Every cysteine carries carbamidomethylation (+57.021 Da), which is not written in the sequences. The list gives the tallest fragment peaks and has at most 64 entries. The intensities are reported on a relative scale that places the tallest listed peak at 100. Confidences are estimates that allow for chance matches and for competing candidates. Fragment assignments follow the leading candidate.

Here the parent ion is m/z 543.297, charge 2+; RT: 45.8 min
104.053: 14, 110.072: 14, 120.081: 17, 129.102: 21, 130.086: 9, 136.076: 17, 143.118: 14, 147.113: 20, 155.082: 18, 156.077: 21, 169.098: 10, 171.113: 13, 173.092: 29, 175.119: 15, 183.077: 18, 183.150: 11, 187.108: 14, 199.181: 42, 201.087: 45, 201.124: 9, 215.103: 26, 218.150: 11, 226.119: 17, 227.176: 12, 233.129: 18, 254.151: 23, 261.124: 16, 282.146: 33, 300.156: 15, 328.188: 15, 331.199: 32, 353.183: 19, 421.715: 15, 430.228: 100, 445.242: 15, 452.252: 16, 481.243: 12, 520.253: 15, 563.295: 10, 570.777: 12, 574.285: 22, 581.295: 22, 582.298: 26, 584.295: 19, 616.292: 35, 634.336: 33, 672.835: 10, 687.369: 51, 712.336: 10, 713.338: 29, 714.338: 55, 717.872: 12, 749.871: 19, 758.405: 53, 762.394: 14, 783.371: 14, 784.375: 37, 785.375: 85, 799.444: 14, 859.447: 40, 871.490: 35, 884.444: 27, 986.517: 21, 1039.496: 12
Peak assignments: 129.102 [y1-H2O], 130.086 [y1-NH3], 147.113 [y1], 187.108 [a2], 215.103 [b2], 328.188 [b3], 331.199 [y3], 445.242 [y4], 574.285 [y5], 687.369 [y6], 758.405 [y7], 871.490 [y8], 986.517 [y9]
Candidates, best first:
1. VDLALENPSK - 99%
Modifications: none
Calculated mass: 1084.5764 Da
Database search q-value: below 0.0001
Precursor neutral mass: 1084.579 Da
Order not fixed by the main ion series: P8-S9
Further peaks fit a co-eluting peptide: EAVAMESFAK (2+, m/z 541.76): 201.087 [b2], 218.150 [y2], 300.156 [b3], 452.252 [y4], 581.295 [y5], 712.336 [y6], 783.371 [y7]

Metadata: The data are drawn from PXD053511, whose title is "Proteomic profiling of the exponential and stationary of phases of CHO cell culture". This sample is of Cricetulus griseus origin. Protein digestion was performed with trypsin. The measurements used Orbitrap Eclipse as the mass spectrometer and HCD for fragmentation.